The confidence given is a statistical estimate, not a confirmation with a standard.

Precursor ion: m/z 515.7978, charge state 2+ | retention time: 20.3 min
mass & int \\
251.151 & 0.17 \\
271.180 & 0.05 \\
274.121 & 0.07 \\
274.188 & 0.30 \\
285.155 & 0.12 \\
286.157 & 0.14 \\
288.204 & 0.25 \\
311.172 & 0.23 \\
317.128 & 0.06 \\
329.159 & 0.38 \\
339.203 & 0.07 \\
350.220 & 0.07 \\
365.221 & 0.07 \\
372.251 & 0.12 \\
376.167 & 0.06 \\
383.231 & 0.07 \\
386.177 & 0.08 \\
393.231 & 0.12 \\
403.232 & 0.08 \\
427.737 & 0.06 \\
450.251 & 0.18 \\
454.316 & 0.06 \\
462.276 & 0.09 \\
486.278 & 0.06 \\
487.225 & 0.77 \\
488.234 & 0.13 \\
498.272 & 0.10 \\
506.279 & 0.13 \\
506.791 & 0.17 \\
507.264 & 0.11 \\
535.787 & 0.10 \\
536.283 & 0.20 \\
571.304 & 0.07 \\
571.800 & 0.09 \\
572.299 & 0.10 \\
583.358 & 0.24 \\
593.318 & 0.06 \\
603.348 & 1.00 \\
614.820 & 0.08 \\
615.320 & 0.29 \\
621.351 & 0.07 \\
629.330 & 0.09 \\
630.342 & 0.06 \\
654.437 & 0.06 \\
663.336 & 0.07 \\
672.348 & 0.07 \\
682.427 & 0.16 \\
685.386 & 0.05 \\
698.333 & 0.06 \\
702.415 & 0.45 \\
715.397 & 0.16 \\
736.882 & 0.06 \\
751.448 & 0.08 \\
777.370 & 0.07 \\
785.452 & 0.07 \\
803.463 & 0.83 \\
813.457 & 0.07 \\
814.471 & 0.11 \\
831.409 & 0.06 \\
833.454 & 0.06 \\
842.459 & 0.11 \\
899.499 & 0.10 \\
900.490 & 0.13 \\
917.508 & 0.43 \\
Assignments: y2 = 274.188 | y3 = 403.232 | y5 = 603.348 | y6 = 702.415 | y7 = 803.463 | y8 = 917.508 | y6-NH3 = 685.386 | y7-H2O = 785.452 | y7-H2O^2+ = 393.231 | y8-H2O = 899.499 | y8-H2O^2+ = 450.251 | b3-H2O = 311.172 | precursor-H2O^2+ = 506.791
Proposed sequence: INTVSLEVR
Posterior probability: 99%
Competing matches: none close
Intensity explained: 40%; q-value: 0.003; Protein's organism: Myxococcus xanthus; Order taken from the database: S5-L6, V8-R9

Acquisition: The sample was obtained from Myxococcus xanthus DK 1622. Recorded for this sample: strain: DK1622 background; material: cells. The peptides come from proteins digested with trypsin. Data were collected with HCD fragmentation on Orbitrap Exploris 480.